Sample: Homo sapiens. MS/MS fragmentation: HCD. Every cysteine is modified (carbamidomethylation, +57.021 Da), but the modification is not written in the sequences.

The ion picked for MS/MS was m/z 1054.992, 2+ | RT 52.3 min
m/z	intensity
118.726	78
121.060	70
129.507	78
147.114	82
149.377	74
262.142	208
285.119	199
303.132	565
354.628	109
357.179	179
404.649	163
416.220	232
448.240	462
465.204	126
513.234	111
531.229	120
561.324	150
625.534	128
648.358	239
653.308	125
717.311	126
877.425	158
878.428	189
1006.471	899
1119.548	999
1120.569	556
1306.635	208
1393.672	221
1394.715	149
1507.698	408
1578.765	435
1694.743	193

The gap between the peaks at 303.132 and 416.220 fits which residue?
The distance between the peaks is 113.088, which fits the residue mass of leucine or isoleucine (L/I), 113.084.

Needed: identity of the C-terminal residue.
The residue is lysine (K).

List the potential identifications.
SSQLDADSWIENDSLSVDK
How sure: 0.99

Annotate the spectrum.
147.114 y_1, 262.142 y_2, 448.240 y_4, 561.324 y_5, 648.358 y_6, 877.425 y_8, 1006.471 y_9, 1119.548 y_10, 1507.698 y_13, 303.132 b_3, 416.220 b_4, 717.311 b_7, 285.119 b_3-H2O, 513.234 b_5-H2O, 357.179 int QLD

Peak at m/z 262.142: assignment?
At m/z 262.142: y_2, corresponding to the last 2 residues (DK), charge 1+.